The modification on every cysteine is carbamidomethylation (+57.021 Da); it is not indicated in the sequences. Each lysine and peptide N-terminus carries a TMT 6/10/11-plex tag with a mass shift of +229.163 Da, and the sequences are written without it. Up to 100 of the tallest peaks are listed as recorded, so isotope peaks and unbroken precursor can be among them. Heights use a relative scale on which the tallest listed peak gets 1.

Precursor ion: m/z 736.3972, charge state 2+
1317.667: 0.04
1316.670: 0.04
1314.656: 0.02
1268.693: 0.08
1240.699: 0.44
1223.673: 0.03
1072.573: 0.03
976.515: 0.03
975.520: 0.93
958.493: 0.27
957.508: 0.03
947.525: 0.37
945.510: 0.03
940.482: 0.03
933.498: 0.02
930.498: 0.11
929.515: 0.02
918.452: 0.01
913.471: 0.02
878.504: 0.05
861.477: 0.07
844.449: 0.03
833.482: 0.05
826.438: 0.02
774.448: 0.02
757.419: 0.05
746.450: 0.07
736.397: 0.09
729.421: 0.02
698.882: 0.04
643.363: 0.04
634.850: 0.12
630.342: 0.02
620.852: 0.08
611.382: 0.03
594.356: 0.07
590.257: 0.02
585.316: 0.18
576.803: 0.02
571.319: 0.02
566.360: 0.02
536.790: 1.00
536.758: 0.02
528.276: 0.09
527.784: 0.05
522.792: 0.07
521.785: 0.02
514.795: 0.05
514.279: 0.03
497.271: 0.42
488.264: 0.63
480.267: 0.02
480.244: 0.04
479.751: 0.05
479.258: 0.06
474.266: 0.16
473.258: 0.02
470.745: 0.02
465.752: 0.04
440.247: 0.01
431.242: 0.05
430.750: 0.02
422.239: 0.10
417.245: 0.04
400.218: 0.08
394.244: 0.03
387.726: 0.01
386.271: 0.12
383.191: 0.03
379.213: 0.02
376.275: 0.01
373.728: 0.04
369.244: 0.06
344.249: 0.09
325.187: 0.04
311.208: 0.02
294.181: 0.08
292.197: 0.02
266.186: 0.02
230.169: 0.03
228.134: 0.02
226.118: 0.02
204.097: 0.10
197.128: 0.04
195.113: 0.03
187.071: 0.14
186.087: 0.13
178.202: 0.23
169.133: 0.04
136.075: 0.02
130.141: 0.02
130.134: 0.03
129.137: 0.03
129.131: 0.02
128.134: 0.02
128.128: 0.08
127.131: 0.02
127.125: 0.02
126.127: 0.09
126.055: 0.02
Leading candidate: RPQYSNPPVQG
Assignment confidence: near certain
Monoisotopic mass: 1470.7782 Da
Mass error: +1.1 ppm
Bond coverage: 9 of 10
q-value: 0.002
Organism: Mus musculus
Neutral mass: 1470.780 Da
Ions assigned:
mz,ion
126.127,reporter
127.125,reporter
127.131,reporter
128.128,reporter
128.134,reporter
129.131,reporter
129.137,reporter
130.134,reporter
130.141,reporter
136.075,imm(Y)
169.133,int PV-CO
186.087,y2-H2O
187.071,y2-NH3
195.113,int PP
197.128,int PV
204.097,y2
226.118,int PQ
228.134,int VQ
230.169,intact tag
294.181,int PPV
325.187,int PVQ
383.191,y4-NH3
386.271,b1
400.218,y4
422.239,b5-H2O++
431.242,b5++
479.258,b6-H2O++
479.751,b6-NH3++
480.244,y5-NH3
488.264,b6++
497.271,y5
527.784,b7-H2O++
528.276,b7-NH3++
536.790,b7++
576.803,b8-NH3++
585.316,b8++
590.257,int PQYSN
594.356,b3-NH3
611.382,b3
634.850,b9++
698.882,b10++
736.397,precursor++
746.450,a4
757.419,b4-NH3
774.448,b4
833.482,a5
844.449,b5-NH3
861.477,b5
947.525,a6
957.508,b6-H2O
958.493,b6-NH3
975.520,b6
976.515,b6 iso1
1072.573,b7
1240.699,a9
1268.693,b9

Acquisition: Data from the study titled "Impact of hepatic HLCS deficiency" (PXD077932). The sample was sourced from Mus musculus. Experimental condition: run type: fraction series; material: liver; genotype: Hlcs floxed; time: 24 h fasted; tmt mix: eGFP-injected control and iCre-injected Hlcs liver knockout; fraction: 24. Cleavage enzyme: trypsin. Data were collected with HCD fragmentation on Orbitrap Fusion Lumos.